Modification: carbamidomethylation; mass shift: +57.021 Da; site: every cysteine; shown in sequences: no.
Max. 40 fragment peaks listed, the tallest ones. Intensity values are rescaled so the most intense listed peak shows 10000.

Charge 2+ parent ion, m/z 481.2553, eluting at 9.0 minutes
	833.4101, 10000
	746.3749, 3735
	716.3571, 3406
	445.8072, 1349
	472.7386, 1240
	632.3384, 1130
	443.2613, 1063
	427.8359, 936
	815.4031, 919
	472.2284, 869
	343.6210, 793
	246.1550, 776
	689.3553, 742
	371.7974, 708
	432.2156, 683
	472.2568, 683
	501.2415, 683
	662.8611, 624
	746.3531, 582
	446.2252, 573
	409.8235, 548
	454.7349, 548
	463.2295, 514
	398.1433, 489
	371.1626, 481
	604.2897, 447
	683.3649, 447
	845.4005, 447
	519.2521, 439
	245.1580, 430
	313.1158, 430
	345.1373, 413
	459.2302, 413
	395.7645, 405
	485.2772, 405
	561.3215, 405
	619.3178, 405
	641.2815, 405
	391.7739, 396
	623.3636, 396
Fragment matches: y2 = 246.1550, y4 = 432.2156, y5 = 519.2521, y6 = 632.3384, y7 = 689.3553, y8 = 746.3749, y9 = 833.4101, b5 = 443.2613, b8 = 716.3571, y5-H2O = 501.2415, y9-H2O = 815.4031, a3 = 245.1580, p-H2O++ = 472.2568, p-NH3++ = 472.7386, SADA internal = 345.1373
Peptide: KSGGLSADAR (0.99)
Modifications: none; Elemental formula: C38H68N14O15; Precursor mass error: -2.9 ppm; Cleavages seen: 7 of 9; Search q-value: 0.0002; Source protein: Uncharacterized RNA methyltransferase CC_1326 (CC_1326, Q9A8M7); Taxon: Caulobacter vibrioides

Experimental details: The sample was prepared from Caulobacter vibrioides NA1000. The digest was prepared with trypsin. Data acquired on timsTOF Pro.